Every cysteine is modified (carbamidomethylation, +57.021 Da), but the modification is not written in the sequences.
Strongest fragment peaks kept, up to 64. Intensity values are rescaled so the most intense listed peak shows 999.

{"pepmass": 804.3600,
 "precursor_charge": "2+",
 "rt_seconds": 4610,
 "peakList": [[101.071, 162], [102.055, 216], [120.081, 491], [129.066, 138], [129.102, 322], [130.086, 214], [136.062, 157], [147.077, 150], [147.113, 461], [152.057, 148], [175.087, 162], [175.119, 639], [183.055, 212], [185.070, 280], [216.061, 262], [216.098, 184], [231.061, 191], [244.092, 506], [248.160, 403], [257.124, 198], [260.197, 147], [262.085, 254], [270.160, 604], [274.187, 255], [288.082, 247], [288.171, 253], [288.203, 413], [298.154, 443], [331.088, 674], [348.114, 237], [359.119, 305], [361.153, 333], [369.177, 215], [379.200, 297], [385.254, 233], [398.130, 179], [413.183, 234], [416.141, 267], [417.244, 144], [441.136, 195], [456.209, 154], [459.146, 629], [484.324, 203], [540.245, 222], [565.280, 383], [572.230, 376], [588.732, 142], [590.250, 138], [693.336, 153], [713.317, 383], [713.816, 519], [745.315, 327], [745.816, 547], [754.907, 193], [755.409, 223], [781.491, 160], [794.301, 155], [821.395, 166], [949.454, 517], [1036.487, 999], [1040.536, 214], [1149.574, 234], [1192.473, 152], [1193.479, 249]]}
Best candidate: (+43.01)-GDDQLSGAQQWMTK
ID confidence: very strong
Mods: carbamylation on the N-terminus
Formula: C66H102N20O25S
Calculated mass: 1606.7046 Da
Share of listed intensity explained: 38%
Bonds covered: 11 of 13
From protein: Proline-rich protein PRCC (PRCC, Q92733)
Location: 415-428
Observed mass: 1606.705 Da
Order not shown by the fragments: G1-D2, G7-A8
Ion assignments: 1036.487 y9; 331.088 b3; 459.146 b4; 949.454 y8; 147.113 y1; 248.160 y2; 565.280 y4; 572.230 b5; 129.102 y1-H2O; 359.119 int DDQ; 379.200 y3; 216.061 b2; 1149.574 y10; 130.086 y1-NH3; 257.124 int GAQ; 441.136 b4-H2O; 216.098 int SGA; 821.395 y6; 101.071 immonium Q; 693.336 y5

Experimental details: Taxon: Homo sapiens. Metastatic castration resistant prostate cancer tissues obtained at rapid autopsy were profiled by phosphoproteomics and integrated with mutational and transcriptomic data to infer activated kinases and signaling networks per patient. Patient pathway profiles were compared with prostate cancer cell lines such as 22Rv1. Sample details: method: Q Exactive. The sample was digested using trypsin. Fragmentation by HCD.